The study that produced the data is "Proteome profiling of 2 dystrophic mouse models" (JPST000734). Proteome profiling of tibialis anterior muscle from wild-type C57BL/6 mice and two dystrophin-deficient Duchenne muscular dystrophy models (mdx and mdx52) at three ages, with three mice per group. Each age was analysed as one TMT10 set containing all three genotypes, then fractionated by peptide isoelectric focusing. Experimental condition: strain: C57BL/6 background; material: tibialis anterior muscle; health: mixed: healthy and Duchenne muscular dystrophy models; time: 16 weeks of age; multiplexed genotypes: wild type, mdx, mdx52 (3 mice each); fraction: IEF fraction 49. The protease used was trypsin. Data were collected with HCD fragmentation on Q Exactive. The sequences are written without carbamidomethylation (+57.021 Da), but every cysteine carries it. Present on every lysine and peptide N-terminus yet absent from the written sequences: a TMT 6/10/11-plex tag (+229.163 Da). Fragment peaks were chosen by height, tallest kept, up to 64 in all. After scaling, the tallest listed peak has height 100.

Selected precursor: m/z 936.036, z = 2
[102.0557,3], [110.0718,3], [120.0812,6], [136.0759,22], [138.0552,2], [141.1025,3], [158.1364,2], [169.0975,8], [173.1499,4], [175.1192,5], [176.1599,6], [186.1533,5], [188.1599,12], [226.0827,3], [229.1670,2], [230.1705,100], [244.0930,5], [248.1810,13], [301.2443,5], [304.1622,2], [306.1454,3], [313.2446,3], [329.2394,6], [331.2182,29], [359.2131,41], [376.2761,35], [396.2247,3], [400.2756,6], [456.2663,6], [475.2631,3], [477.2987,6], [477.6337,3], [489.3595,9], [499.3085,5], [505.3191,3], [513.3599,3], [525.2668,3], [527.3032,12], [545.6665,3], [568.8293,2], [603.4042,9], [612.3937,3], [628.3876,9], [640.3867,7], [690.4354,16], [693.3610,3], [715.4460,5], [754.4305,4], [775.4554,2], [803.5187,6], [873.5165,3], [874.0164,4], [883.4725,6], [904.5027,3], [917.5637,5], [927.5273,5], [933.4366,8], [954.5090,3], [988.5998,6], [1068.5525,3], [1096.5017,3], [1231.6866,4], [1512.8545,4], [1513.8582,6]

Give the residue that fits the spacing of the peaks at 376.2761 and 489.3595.
The difference is 113.0834, which corresponds to leucine or isoleucine (L/I), residue mass 113.0841.

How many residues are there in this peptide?
13 residues in total.

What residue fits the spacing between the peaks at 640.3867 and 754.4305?
Here the gap is 114.0438, a match for asparagine (N) with its residue mass of 114.0429.

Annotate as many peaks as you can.
376.2761 y1; 489.3595 y2; 603.4042 y3; 690.4354 y4; 803.5187 y5; 917.5637 y6; 988.5998 y7; 1231.6866 y9; 1512.8545 y12; 359.2131 b1; 456.2663 b2; 527.3032 b3; 640.3867 b4; 754.4305 b5; 883.4725 b6; 954.5090 b7; 1068.5525 b8; 331.2182 a1; 499.3085 a3; 612.3937 a4; 927.5273 prec-NH3²⁺; 141.1025 int PA-CO; 169.0975 int PA; 226.0827 int NE-H2O; 244.0930 int NE; 396.2247 int PALN; 525.2668 int PALNE; 102.0557 immonium E; 230.1705 cleaved tag; 1513.8582 y12 13C

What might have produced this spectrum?
1. EPALNEANLSNLK (very strong, 99%)

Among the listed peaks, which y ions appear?
y1, y2, y3, y4, y5, y6, y7, y9 and y12.